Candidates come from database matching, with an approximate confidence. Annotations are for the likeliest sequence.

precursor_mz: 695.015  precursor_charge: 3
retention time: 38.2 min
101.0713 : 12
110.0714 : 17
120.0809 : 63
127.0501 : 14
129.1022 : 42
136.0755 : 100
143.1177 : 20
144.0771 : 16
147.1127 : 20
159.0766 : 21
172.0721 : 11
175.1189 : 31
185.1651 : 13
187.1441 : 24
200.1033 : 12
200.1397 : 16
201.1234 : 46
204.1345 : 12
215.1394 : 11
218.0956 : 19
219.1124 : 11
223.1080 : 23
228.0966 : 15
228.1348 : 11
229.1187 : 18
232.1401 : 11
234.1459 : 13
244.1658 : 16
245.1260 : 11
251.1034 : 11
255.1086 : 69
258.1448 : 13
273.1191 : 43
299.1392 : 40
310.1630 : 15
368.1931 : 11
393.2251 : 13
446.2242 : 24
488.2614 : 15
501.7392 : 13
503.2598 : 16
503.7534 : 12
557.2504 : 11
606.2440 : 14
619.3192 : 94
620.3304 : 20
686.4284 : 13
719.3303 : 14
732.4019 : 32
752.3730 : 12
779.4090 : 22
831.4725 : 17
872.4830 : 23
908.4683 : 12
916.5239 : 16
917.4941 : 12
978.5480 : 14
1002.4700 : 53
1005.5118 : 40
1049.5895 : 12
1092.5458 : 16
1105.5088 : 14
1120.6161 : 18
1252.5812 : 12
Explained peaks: 175.1189: y1 +R | 393.2251: y3 +FA | 619.3192: y5 +PE | 310.1630: y5++ | 732.4019: y6 +L | 831.4725: y7 +V | 978.5480: y8 +F | 1049.5895: y9 +A | 1120.6161: y10 +A | 1105.5088: b10 | 1252.5812: b11 +F | 299.1392: a2 | 255.1086: int(NSA-H2O) | 258.1448: int(SAV) | 273.1191: int(NSA) | 101.0713: Q immonium | 110.0714: H immonium | 120.0809: F immonium | 136.0755: Y immonium
Assignment: YYNSAVHQAAFVLPEFAR
Estimated confidence: fairly confident
PTMs: none; Formula: C98H139N25O26; Explained intensity: 44%; Bond coverage: 8 of 17; Organism: Equus caballus; Observed mass: 2082.023 Da

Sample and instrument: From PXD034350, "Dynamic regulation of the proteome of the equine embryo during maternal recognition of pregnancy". The origin of the sample is Equus caballus. The proteins had been digested by trypsin. Spectra were recorded on Q Exactive HF using HCD fragmentation.